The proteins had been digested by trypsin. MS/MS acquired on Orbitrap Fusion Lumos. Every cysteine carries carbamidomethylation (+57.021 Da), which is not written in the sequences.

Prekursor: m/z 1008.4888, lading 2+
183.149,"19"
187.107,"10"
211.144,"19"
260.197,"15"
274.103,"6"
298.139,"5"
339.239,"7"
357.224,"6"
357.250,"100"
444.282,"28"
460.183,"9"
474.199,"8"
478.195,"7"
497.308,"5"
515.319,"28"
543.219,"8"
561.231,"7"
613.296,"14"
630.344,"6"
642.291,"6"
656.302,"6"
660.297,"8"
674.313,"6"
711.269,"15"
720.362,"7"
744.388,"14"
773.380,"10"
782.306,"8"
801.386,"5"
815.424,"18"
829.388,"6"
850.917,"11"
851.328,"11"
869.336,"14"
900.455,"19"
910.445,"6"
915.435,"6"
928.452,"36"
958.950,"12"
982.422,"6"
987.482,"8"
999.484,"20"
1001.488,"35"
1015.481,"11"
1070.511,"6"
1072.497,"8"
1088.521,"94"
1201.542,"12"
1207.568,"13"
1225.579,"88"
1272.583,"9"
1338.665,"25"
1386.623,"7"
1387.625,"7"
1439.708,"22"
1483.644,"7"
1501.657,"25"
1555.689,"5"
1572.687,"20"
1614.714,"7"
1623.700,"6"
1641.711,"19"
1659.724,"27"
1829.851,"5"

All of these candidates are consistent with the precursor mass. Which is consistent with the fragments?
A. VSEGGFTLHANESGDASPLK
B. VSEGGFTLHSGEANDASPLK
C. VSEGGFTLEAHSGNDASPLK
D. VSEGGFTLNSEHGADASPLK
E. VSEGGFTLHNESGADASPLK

Answer: B
For the b and y ions, the match counts are 22 for A, 28 for B, 21 for C, 19 for D and 21 for E.

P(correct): 99%
Labelled peaks: 183.149 [internal PL-CO], 187.107 [b2+], 211.144 [internal PL], 260.197 [y2+], 274.103 [internal SEG], 298.139 [b3-H2O+], 339.239 [y3-H2O+], 357.250 [y3+], 444.282 [y4+], 497.308 [y5-H2O+], 515.319 [y5+], 613.296 [y12++], 630.344 [y6+], 660.297 [b7-H2O+], 720.362 [y14++], 744.388 [y7+], 773.380 [b8-H2O+], 815.424 [y8+], 850.917 [y17++], 900.455 [a9+], 910.445 [b9-H2O+], 915.435 [y18++], 928.452 [b9+], 958.950 [y19++], 987.482 [a10+], 999.484 [p-H2O++], 1001.488 [y10+], 1015.481 [b10+], 1070.511 [y11-H2O+], 1072.497 [b11+], 1088.521 [y11+], 1201.542 [b12+], 1207.568 [y12-H2O+], 1225.579 [y12+], 1272.583 [b13+], 1338.665 [y13+], 1386.623 [b14+], 1387.625 [b14+ M+1], 1439.708 [y14+], 1483.644 [b15-H2O+], 1501.657 [b15+], 1572.687 [b16+], 1641.711 [b17-H2O+], 1659.724 [b17+], 1829.851 [y18+]